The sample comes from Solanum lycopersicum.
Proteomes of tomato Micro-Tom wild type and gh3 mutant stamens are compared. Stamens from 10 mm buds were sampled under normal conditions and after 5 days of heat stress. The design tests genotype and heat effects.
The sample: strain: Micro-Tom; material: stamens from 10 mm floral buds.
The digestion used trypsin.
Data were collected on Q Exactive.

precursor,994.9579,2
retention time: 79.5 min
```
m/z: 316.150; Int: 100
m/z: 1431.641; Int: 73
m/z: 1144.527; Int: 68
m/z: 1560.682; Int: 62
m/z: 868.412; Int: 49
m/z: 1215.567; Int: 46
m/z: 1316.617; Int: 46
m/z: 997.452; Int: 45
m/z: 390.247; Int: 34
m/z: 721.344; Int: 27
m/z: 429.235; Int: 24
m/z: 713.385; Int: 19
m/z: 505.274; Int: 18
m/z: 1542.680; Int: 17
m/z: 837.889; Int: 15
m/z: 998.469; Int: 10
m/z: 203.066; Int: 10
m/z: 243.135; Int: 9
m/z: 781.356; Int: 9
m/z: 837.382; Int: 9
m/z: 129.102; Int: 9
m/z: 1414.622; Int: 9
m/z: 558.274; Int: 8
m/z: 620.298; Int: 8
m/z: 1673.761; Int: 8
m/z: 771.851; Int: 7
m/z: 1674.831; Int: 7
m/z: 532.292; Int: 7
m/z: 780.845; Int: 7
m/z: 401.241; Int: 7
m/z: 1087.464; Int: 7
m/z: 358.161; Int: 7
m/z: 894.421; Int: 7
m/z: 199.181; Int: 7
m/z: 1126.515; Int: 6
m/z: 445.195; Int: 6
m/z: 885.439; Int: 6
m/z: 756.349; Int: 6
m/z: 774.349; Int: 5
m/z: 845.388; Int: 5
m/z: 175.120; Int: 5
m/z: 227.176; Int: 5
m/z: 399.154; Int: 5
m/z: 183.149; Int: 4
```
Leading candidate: SDLLEDTAFEFTDDSRK
P(correct): 99%
Modified residues: none; Calculated mass: 1987.9011 Da; Precursor error: +0.1 ppm; Matched intensity: 89%; Backbone bonds with an ion: 13 of 16; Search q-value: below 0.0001; Protein match: Farnesyl pyrophosphate synthase (FPS1, O65004); Position in protein: 17-33; Organism: Solanum lycopersicum; Neutral mass: 1987.901 Da; Order not fixed by the main ion series: S1-D2, S15-K17
Matched peaks: 316.150 b(3); 1431.641 y(12); 1144.527 y(9); 1560.682 y(13); 868.412 y(7); 1215.567 y(10); 1316.617 y(11); 997.452 y(8); 390.247 y(3); 721.344 y(6); 429.235 b(4); 505.274 y(4); 1542.680 y(13)-H2O; 837.889 y(14)^2+ iso1; 203.066 b(2); 243.135 int(LE); 837.382 y(14)^2+; 129.102 y(1)-H2O; 1414.622 y(12)-NH3; 558.274 b(5); 620.298 y(5); 1673.761 y(14); 771.851 y(13)-H2O^2+; 780.845 y(13)^2+; 401.241 a(4); 358.161 int(LED); 199.181 int(LL-CO); 1126.515 y(9)-H2O; 756.349 b(7)-H2O; 774.349 b(7); 845.388 b(8); 227.176 int(LL)